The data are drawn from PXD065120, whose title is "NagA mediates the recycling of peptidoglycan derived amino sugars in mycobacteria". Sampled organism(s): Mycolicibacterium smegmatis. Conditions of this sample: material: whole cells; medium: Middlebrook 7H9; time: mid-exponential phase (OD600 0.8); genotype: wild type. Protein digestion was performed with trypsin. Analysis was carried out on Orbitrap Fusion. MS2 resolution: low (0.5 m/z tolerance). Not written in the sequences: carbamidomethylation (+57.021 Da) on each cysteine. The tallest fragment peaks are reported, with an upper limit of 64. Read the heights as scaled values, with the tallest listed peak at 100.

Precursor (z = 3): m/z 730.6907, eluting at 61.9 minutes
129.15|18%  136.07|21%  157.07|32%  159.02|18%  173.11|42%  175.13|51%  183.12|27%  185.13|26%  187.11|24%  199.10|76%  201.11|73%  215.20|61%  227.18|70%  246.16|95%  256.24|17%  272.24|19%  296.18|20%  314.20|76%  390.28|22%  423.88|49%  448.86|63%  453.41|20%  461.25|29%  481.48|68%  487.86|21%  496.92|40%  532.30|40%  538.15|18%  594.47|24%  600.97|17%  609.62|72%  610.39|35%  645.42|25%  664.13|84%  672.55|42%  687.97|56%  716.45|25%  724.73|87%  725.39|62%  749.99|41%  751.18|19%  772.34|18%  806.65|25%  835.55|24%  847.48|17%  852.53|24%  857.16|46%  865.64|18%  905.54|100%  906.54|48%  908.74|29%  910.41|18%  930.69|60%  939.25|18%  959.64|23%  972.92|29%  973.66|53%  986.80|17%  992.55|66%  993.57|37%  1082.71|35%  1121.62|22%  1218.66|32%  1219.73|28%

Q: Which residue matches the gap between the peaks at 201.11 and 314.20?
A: Gap 113.09: leucine or isoleucine (L/I), residue mass 113.08.

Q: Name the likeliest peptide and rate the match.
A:
1) EALFTLGDRPEDRWEEAR (prob. 0.99)

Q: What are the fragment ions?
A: [(157.07, "y1-H2O"), (159.02, "imm W"), (173.11, "a2"), (175.13, "y1"), (183.12, "b2-H2O"), (201.11, "b2"), (246.16, "y2"), (296.18, "b3-H2O"), (314.20, "b3"), (423.88, "y6++"), (448.86, "y10+++"), (461.25, "b4"), (594.47, "y9++"), (672.55, "y10++"), (687.97, "y17+++"), (724.73, "precursor-H2O+++"), (847.48, "b8"), (865.64, "y14++"), (908.74, "b15++"), (939.25, "y15++"), (972.92, "b16++")]

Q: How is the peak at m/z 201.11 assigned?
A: m/z 201.11 corresponds to b2, i.e. the first 2 residues (EA), charge 1+.

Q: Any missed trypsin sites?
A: Uncut after R13; total 1.